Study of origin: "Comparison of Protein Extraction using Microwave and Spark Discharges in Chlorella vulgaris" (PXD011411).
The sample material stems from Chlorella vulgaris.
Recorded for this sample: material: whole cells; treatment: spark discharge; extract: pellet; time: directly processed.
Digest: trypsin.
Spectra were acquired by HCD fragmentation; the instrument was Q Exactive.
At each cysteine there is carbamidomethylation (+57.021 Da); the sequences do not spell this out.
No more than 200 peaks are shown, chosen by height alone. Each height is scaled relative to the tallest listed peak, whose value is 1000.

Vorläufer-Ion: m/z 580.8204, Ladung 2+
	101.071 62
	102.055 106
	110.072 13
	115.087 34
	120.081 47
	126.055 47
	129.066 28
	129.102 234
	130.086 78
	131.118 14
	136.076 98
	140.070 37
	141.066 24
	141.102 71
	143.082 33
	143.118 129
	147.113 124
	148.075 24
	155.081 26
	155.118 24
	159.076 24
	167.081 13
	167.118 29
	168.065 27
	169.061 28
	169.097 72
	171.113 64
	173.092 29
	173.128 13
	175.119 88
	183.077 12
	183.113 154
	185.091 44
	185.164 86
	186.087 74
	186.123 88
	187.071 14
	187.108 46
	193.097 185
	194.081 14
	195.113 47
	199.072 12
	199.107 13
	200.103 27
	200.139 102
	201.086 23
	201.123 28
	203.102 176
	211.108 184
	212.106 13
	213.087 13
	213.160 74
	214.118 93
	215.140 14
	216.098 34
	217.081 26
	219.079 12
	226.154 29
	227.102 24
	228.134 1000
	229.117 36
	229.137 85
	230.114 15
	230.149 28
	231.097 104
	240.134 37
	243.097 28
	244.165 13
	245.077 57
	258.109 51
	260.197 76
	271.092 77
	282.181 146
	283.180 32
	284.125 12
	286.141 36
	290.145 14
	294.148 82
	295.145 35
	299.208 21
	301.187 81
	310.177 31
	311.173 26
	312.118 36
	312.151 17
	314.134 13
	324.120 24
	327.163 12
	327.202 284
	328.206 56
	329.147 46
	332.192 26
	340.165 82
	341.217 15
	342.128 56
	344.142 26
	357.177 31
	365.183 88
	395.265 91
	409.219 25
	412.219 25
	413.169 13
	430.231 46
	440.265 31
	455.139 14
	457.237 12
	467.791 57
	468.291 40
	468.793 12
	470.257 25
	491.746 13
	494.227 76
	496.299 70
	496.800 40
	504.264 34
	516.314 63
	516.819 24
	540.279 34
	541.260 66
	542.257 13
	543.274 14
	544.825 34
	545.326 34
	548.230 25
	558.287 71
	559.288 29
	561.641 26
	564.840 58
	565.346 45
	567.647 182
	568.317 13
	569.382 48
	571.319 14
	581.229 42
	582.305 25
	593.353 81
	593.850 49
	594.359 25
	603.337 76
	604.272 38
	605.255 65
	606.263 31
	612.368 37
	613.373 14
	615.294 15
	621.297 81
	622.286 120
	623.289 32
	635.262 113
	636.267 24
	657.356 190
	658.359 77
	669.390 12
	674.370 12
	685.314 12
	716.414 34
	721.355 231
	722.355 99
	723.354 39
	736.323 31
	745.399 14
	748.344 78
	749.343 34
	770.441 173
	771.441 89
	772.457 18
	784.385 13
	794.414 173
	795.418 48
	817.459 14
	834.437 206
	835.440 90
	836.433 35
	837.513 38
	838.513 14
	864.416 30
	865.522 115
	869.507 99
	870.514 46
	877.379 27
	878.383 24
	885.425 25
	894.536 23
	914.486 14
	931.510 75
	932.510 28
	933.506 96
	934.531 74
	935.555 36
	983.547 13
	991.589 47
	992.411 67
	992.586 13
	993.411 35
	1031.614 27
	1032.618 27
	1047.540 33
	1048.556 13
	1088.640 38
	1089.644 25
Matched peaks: imm. Q = 101.07, imm. E = 102.06, y1-H2O = 129.10, y1-NH3 = 130.09, y1 = 147.11, a2 = 200.14, b2-NH3 = 211.11, b2 = 228.13, b2+i = 229.14, y2-CH4SO = 230.15, y2 = 294.15, a3 = 299.21, y3-CH4SO = 301.19, b3-NH3 = 310.18, b3 = 327.20, b3+i = 328.21, internal QEA = 329.15, internal LVQ = 341.22, internal VQE = 357.18, y3 = 365.18, y4-CH4SO = 430.23, internal LVQE = 470.26, y4 = 494.23, y5-CH4SO = 558.29, y5-CH4SO+i = 559.29, y5-H2O = 604.27, y5-NH3 = 605.26, y5-NH3+i = 606.26, y5 = 622.29, y5+i = 623.29, y6-CH4SO = 657.36, y6-CH4SO+i = 658.36, y6 = 721.36, y6+i = 722.36, y6+2i = 723.35, y7-CH4SO = 770.44, y7-CH4SO+i = 771.44, y7 = 834.44, y7+i = 835.44, y8-CH4SO = 869.51, y8-CH4SO+i = 870.51, y8 = 933.51, y9-CH4SO = 983.55, y9 = 1047.54
Rank 1: LNVLVQEAM[+15.9949]K
Certainty: high, 99%
Modified residues: oxidation on M9
Chemical formula: C50H89N13O16S
Matched intensity: 42%
Source protein: Nucleoid-associated chloroplastic (D9Q98_005079, A0A9D4YXB6)
Protein's organism: Chlorella vulgaris
Measured neutral mass: 1159.626 Da
Order not shown by the fragments: none